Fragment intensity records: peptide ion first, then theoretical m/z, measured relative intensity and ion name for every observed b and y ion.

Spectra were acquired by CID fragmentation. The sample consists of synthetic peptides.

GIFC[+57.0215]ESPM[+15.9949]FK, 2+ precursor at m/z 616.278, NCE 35
531.2252 100 = y8(2+) / 607.2545 33 = b5 / 625.3014 26 = y5 / 538.2694 22 = y4 / 754.3440 21 = y6
914.3746 21 = y7 / 694.2865 14 = b6 / 587.7672 8 = y9(2+) / 1061.4431 8 = y8 / 478.2119 6 = b4
1085.4431 6 = b9 / 318.1812 5 = b3 / 457.6910 5 = y7(2+) / 938.3746 4 = b8 / 294.1812 3 = y2
441.2166 2 = y3

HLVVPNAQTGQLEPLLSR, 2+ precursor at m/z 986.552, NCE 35
1523.8176 100 = y14 / 449.2871 20 = b4 / 1622.8860 20 = y15 / 585.3719 18 = y5 / 1387.7328 15 = b13
1721.9545 14 = y16 / 762.4125 10 = y14(2+) / 350.2187 8 = b3 / 1113.6262 8 = y10 / 811.9467 7 = y15(2+)
714.4145 6 = y6 / 1012.5786 6 = y9 / 1241.6848 6 = y11 / 955.5571 5 = y8 / 827.4985 4 = y7
1258.6902 4 = b12 / 1312.7219 4 = y12 / 731.4199 3 = b7 / 859.4785 3 = b8 / 960.5261 3 = b9
1145.6062 3 = b11 / 1426.7649 3 = y13 / 918.0229 2 = y17(2+) / 1710.9537 2 = b16

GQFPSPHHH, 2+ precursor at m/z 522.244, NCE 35
711.3322 100 = y6 / 430.1946 68 = y3 / 333.1557 27 = b3 / 186.0873 26 = b2 / 858.4006 16 = y7
356.1697 14 = y6(2+) / 888.4111 9 = b8 / 614.2933 6 = b6 / 751.3522 5 = b7 / 527.2473 4 = y4
156.0768 3 = y1 / 293.1357 3 = y2 / 307.6433 2 = y5(2+)

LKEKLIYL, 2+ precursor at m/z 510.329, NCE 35
444.7813 100 = b7(2+) / 778.4709 65 = y6 / 725.4920 50 = b6 / 295.1652 43 = y2 / 453.7866 33 = y7(2+)
888.5553 19 = b7 / 242.1863 14 = b2 / 612.4079 9 = b5 / 371.2289 8 = b3 / 649.4283 8 = y5
499.3239 6 = b4 / 906.5659 4 = y7 / 408.2493 3 = y3 / 250.1656 2 = b4(2+) / 363.2496 1 = b6(2+)
389.7391 1 = y6(2+) / 521.3334 1 = y4

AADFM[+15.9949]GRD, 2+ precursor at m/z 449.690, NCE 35
756.2981 100 = y6 / 378.6527 81 = y6(2+) / 347.1674 60 = y3 / 383.1711 46 = b7(2+) / 494.2028 46 = y4
641.2712 44 = y5 / 258.1085 30 = b3 / 552.2123 30 = b5 / 414.1713 25 = y7(2+) / 143.0815 22 = b2
405.1768 15 = b4 / 321.1392 11 = y5(2+) / 765.3348 5 = b7 / 290.1459 3 = y2 / 827.3352 3 = y7
247.6050 1 = y4(2+)